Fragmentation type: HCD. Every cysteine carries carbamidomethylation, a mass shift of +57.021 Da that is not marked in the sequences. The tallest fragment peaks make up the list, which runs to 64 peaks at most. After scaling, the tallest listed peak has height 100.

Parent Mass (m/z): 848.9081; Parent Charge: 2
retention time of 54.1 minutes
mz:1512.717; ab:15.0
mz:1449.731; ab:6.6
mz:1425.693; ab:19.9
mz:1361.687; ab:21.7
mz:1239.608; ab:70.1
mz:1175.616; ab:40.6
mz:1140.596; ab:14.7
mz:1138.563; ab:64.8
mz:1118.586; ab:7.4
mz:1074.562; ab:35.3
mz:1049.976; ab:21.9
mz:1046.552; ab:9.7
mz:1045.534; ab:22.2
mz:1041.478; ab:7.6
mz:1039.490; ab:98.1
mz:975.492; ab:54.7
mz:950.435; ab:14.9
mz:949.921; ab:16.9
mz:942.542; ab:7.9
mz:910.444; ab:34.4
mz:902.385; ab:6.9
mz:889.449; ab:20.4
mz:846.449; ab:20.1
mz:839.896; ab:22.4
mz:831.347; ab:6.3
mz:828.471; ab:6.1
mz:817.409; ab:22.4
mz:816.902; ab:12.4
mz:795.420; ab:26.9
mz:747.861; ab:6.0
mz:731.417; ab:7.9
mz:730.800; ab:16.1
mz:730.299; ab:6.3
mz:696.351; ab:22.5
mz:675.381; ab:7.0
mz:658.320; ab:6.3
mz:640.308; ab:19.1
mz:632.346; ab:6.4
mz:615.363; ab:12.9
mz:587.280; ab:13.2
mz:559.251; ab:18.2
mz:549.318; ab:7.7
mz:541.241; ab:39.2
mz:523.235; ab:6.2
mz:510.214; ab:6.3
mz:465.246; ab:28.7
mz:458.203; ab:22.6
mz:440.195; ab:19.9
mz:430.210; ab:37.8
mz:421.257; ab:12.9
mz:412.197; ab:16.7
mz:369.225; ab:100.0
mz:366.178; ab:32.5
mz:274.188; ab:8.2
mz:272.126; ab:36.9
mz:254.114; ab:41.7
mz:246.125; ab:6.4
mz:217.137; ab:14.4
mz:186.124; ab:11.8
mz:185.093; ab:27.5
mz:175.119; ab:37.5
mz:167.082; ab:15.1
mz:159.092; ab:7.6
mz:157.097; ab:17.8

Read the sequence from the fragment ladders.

The neutral mass is 1695.802 Da for the 2+ precursor at m/z 848.9081.

y-ion series, C-terminus onward, starting at 19.018 (water plus a proton):
y1 175.119: +156.101 = R
y2 274.188: +99.069 = V
y3 421.257: +147.069 = F
y4 549.318: +128.061 = Q
y5 696.351: +147.033 = M(+15.99)
y6 795.420: +99.069 = V
y7 910.444: +115.024 = D
y8 1039.490: +129.046 = E
y9 1138.563: +99.073 = V
y10 1239.608: +101.045 = T
y11 1425.693: +186.085 = W
y12 1512.717: +87.024 = S
Mass difference, last y ion to MH+: 184.09 = a gap that fits P + S (order open)

We read the b series from the N-terminus, starting from a proton (1.007):
b2 185.093: +184.086 = a gap that fits P + S (order open)
b3 272.126: +87.033 = S
b4 458.203: +186.077 = W
b5 559.251: +101.048 = T
b6 658.320: +99.069 = V
b8 902.385: +244.065 = a gap that fits D + E (order open)

Putting the steps together: [184.086 Da]SWTVEDVM[Oxidation]QFVR. This is not a full sequence.

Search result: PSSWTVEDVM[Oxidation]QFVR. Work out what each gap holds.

PS weighs 184.085, for the gap of 184.086.
Calculated mass 1695.793 Da; observed 1695.802 Da.

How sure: 99%
Fragment annotation:
175.12  y1+
274.19  y2+
421.26  y3+
549.32  y4+
696.35  y5+
795.42  y6+
910.44  y7+
1039.49  y8+
1138.56  y9+
1239.61  y10+
1425.69  y11+
1512.72  y12+
185.09  b2+
272.13  b3+
458.20  b4+
559.25  b5+
658.32  b6+
902.39  b8+
731.42  y6-CH4SO+
846.45  y7-CH4SO+
975.49  y8-CH4SO+
1074.56  y9-CH4SO+
1361.69  y11-CH4SO+
747.86  y12-H2O++
167.08  b2-H2O+
254.11  b3-H2O+
440.20  b4-H2O+
541.24  b5-H2O+
640.31  b6-H2O+
157.10  a2+
430.21  a4+
816.90  precursor-CH4SO++
839.90  precursor-H2O++
159.09  Imm-W
817.41  precursor-CH4SO++ isotope